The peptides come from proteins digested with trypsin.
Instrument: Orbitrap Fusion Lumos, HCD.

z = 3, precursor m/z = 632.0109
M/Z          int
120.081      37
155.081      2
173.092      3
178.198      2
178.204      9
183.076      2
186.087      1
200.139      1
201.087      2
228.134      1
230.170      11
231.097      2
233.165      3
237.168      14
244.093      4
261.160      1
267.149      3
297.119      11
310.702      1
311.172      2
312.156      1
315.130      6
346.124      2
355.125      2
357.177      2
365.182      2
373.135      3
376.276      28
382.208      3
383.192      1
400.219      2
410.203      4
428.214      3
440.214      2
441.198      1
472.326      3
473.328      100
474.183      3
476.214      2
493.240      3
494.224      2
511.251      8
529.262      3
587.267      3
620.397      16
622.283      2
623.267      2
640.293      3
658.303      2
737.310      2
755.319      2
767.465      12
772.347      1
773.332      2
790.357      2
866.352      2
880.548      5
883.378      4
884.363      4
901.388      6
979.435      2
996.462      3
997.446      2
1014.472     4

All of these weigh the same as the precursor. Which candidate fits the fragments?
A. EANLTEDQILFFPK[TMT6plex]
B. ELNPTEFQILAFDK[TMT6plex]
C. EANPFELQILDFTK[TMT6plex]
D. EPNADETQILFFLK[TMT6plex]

Candidate A, EANLTEDQILFFPK[TMT6plex].

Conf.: 0.99
Marked peaks: 120.081 -> imm F, 173.092 -> a2, 183.076 -> b2-H2O, 186.087 -> internal-AN, 200.139 -> internal-NL-CO, 201.087 -> b2, 228.134 -> internal-NL, 230.170 -> intact tag, 231.097 -> internal-TE, 233.165 -> internal-LF-CO, 237.168 -> y2(2+), 244.093 -> internal-DQ, 261.160 -> internal-LF, 297.119 -> b3-H2O, 310.702 -> y3(2+), 315.130 -> b3, 346.124 -> internal-TED, 355.125 -> internal-EDQ-H2O, 357.177 -> internal-DQI, 373.135 -> internal-EDQ, 376.276 -> y1, 400.219 -> a4, 410.203 -> b4-H2O, 428.214 -> b4, 473.328 -> y2, 474.183 -> internal-TEDQ, 511.251 -> b5-H2O, 529.262 -> b5, 620.397 -> y3, 640.293 -> b6-H2O, 658.303 -> b6, 755.319 -> b7-H2O, 767.465 -> y4, 773.332 -> b7, 880.548 -> y5, 883.378 -> b8-H2O, 884.363 -> b8-NH3, 901.388 -> b8, 996.462 -> b9-H2O, 997.446 -> b9-NH3, 1014.472 -> b9